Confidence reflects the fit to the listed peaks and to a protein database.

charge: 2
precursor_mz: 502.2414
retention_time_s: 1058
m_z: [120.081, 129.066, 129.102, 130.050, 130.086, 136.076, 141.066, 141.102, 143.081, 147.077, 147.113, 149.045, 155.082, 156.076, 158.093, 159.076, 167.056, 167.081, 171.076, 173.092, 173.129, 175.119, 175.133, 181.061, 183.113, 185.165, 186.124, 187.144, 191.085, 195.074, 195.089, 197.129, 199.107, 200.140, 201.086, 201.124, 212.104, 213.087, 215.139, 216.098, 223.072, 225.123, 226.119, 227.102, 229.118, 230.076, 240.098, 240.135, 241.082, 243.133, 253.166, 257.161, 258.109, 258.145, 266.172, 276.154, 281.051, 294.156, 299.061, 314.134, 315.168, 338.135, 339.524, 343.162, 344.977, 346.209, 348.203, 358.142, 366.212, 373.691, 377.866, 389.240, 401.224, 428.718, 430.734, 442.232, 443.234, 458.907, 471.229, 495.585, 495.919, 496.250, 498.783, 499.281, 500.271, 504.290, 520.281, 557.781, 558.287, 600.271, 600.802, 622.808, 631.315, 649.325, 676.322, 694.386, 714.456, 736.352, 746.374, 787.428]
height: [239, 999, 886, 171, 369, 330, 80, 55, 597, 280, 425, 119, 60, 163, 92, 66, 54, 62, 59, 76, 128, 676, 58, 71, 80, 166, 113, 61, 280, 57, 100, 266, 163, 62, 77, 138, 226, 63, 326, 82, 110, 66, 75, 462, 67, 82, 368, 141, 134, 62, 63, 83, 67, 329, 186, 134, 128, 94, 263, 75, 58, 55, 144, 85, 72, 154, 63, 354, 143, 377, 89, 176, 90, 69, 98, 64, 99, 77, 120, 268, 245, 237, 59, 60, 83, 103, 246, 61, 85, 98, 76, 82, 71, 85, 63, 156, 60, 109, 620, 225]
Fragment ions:
mz,ion
129.102,y1-H2O
130.086,y1-NH3
147.113,y1
240.098,b2-H2O
241.082,b2-NH3
258.109,b2
258.145,y2-H2O
276.154,y2
338.135,b3-NH3
358.142,int(PEM)
373.691,y6++
389.240,y3
428.718,y7-H2O++
471.229,int(PEML)
520.281,y4
600.271,int(PEMLE)
631.315,y5-H2O
649.325,y5
746.374,y6
Possible peptides:
1. EQPEMLEK, probability 99%
Precursor mass error: -0.9 ppm
Matched intensity: 30%
Bonds covered: 6 of 7
Specificity: one end was not made by the enzyme
Order taken from the database: E1-Q2

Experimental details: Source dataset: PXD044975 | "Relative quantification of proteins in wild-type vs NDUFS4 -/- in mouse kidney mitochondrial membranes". The sample was prepared from Mus musculus. Recorded for this sample: material: kidney mitochondrial membranes; genotype: wild type; health: healthy; time: age 4-5 weeks. The protease used was trypsin. The spectra come from Q Exactive HF, and fragmentation was by HCD.